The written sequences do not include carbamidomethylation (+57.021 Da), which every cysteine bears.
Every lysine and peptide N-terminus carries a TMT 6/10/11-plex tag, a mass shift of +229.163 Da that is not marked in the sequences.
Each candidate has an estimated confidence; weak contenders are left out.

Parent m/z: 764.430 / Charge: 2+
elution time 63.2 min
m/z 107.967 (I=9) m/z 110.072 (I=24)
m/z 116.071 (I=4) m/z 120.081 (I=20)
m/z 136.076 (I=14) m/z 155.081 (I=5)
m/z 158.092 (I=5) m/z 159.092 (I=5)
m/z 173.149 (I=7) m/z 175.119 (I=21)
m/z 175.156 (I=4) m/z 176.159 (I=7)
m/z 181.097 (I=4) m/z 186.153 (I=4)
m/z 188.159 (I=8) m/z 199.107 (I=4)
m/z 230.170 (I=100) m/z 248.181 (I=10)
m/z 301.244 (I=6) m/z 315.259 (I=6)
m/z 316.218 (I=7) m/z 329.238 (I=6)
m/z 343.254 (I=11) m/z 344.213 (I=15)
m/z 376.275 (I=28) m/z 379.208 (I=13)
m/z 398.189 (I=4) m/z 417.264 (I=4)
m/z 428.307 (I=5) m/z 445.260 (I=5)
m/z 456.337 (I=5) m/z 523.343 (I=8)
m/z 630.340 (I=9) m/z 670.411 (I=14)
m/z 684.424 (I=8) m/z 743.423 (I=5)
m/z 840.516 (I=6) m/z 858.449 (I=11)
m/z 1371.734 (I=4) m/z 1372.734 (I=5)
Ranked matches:
  NTGQLDFFK, secure, 99%
Chemical formula: C65[13C]8H112N14[15N]2O19
Explained intensity: 52%
Protein: Tenascin-N (TNN, Q9UQP3)
Residues: 1116-1124
Species: Homo sapiens
Observed mass: 1526.845 Da
Order taken from the database: G3-Q4
Explained peaks:
m/z 107.967 (I=9)(?) m/z 110.072 (I=24)(?)
m/z 116.071 (I=4)(?) m/z 120.081 (I=20)(imm(F))
m/z 136.076 (I=14)(?) m/z 155.081 (I=5)(?)
m/z 158.092 (I=5)(?) m/z 159.092 (I=5)(?)
m/z 173.149 (I=7)(?) m/z 175.119 (I=21)(?)
m/z 175.156 (I=4)(?) m/z 176.159 (I=7)(?)
m/z 181.097 (I=4)(?) m/z 186.153 (I=4)(?)
m/z 188.159 (I=8)(?) m/z 199.107 (I=4)(?)
m/z 230.170 (I=100)(tag ion) m/z 248.181 (I=10)(?)
m/z 301.244 (I=6)(?) m/z 315.259 (I=6)(?)
m/z 316.218 (I=7)(a1) m/z 329.238 (I=6)(?)
m/z 343.254 (I=11)(?) m/z 344.213 (I=15)(b1)
m/z 376.275 (I=28)(y1) m/z 379.208 (I=13)(?)
m/z 398.189 (I=4)(?) m/z 417.264 (I=4)(a2)
m/z 428.307 (I=5)(?) m/z 445.260 (I=5)(b2)
m/z 456.337 (I=5)(?) m/z 523.343 (I=8)(y2)
m/z 630.340 (I=9)(b4) m/z 670.411 (I=14)(y3)
m/z 684.424 (I=8)(?) m/z 743.423 (I=5)(b5)
m/z 840.516 (I=6)(?) m/z 858.449 (I=11)(b6)
m/z 1371.734 (I=4)(?) m/z 1372.734 (I=5)(?)

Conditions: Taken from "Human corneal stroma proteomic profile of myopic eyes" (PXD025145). The sample was obtained from Homo sapiens. The sample: run type: fraction series; material: corneal stroma tissue (surgical lenticule); clinical group: myopia; tmt channels: low myopia (3 pools) and high myopia (3 pools); fraction: fraction 11. Protein cleavage by trypsin. How were the spectra acquired? On Q Exactive, using HCD.